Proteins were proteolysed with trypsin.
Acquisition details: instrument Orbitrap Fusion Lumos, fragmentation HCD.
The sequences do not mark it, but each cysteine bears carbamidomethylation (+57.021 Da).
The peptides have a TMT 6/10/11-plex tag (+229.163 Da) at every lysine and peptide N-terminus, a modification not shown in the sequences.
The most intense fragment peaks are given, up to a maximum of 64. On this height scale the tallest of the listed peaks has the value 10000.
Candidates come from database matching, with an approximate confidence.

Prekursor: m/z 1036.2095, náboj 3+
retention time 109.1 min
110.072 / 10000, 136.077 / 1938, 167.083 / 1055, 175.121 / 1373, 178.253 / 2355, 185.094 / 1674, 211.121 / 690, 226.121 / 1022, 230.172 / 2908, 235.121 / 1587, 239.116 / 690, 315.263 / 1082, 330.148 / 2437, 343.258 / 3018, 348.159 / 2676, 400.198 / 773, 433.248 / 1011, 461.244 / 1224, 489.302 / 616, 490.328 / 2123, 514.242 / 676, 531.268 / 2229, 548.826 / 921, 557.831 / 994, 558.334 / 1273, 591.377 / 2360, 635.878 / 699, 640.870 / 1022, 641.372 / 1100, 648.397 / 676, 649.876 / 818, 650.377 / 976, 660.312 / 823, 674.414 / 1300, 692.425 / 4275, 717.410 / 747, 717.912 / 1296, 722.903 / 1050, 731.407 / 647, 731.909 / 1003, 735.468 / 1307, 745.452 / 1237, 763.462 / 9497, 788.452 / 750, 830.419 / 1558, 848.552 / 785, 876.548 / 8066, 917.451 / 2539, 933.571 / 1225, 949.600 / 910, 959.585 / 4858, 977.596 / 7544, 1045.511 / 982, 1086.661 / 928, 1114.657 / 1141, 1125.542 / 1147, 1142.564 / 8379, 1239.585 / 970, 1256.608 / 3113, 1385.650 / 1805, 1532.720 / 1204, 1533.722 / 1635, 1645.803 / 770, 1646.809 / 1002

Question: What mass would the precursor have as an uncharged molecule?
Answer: (m/z − 1.00728) × 3 = 3105.607 Da.

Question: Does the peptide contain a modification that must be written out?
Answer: No.

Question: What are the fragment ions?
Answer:
H immonium	110.072
b5	763.462
y10	1142.564
b6	876.548
b7	977.596
b7-H2O	959.585
b4	692.425
y11	1256.608
b1	343.258
tag ion	230.172
internal-PSY	348.159
y8	917.451
internal-PSY-H2O	330.148
b3	591.377
y4	531.268
b2	490.328
Y immonium	136.077
y12	1385.650
internal-PS	185.094
y13 isotope	1533.722
internal-HP	235.121
y7	830.419
y1	175.121
a5	735.468
b4-H2O	674.414
b8^2 isotope	558.334
b5-H2O	745.452
internal-PSYL	461.244
y13	1532.720
y10-NH3	1125.542
b8	1114.657
b10-H2O^2 isotope	641.372
a1	315.263
internal-PS-H2O	167.083
b10-H2O^2	640.870
internal-PQ	226.121
b11^2 isotope	731.909
y14 isotope	1646.809
b8^2	557.831
y9	1045.511
b10^2 isotope	650.377
y11-NH3	1239.585
a8	1086.661
b8-H2O^2	548.826
a7	949.600
y5	660.312
b10^2	649.876
a6	848.552
y3-NH3	400.198
y14	1645.803
internal-TH	239.116
internal-TH-CO	211.121
y4-NH3	514.242
b11^2	731.407

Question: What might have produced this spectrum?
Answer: LFTTALTHPSYLFENPQSGLENNQR
Confidence in the match: 99%

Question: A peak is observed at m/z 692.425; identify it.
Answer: The ion b4 gives the peak at m/z 692.425; it corresponds to the first 4 residues (LFTT), charge 1+.

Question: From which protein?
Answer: Ribonuclease 3 (rnc, B8FRR9), residues 51 to 75.

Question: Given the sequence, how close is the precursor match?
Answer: Calculated m/z 1036.1980 implies an error of +11.1 ppm.